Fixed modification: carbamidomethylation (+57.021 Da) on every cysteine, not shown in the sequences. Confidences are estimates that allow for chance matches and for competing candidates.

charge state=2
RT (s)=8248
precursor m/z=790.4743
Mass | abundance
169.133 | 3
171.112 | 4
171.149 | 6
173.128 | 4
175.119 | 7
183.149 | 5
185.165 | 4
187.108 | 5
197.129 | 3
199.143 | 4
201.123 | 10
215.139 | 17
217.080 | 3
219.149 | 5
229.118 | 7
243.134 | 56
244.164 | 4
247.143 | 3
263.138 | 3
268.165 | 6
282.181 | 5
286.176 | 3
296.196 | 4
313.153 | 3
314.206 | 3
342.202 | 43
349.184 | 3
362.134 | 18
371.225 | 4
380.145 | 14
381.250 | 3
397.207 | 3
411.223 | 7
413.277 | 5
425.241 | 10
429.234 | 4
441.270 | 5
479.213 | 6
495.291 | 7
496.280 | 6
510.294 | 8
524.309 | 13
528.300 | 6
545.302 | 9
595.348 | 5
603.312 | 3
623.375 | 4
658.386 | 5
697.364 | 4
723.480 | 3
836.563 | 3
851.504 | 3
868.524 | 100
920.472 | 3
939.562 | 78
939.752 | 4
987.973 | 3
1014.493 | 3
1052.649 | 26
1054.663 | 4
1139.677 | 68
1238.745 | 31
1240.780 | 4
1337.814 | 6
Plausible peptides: {"LEVVSIAPLIGEAIR": "almost certain"}
Modifications: none
Molecular formula: C72H126N18O21
Matched intensity: 75%
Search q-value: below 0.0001
Protein: Ribose-phosphate pyrophosphokinase (prs, O67556)
Protein's organism: Aquifex aeolicus
Precursor neutral mass: 1578.934 Da
Order taken from the database: L1-E2, P8-L9, G11-I14
Labelled peaks: 171.112 int(IG), 171.149 int(VV-CO), 173.128 int(SI-CO), 175.119 y1, 187.108 int(VS), 199.143 int(VV), 201.123 int(SI), 215.139 a2, 229.118 int(EV), 243.134 b2, 268.165 int(VVS-H2O), 282.181 int(IAP), 286.176 int(VVS), 314.206 a3, 342.202 b3, 381.250 int(PLIG), 413.277 a4, 441.270 b4, 510.294 b5-H2O, 528.300 b5, 545.302 y5, 623.375 b6-H2O, 658.386 y6, 851.504 y8-NH3, 868.524 y8, 939.562 y9, 1052.649 y10, 1139.677 y11, 1238.745 y12, 1337.814 y13

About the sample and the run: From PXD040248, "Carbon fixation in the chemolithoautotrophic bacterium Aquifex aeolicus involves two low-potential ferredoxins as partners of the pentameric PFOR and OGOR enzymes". The sample under study is from Aquifex aeolicus. Conditions of this sample: strain: VF5; material: cells; medium: SME mineral medium with H2/CO2 and thiosulfate; time: late exponential phase; extract: soluble fraction. Digestion was done with trypsin. Fragmentation by HCD; spectra measured on Q Exactive.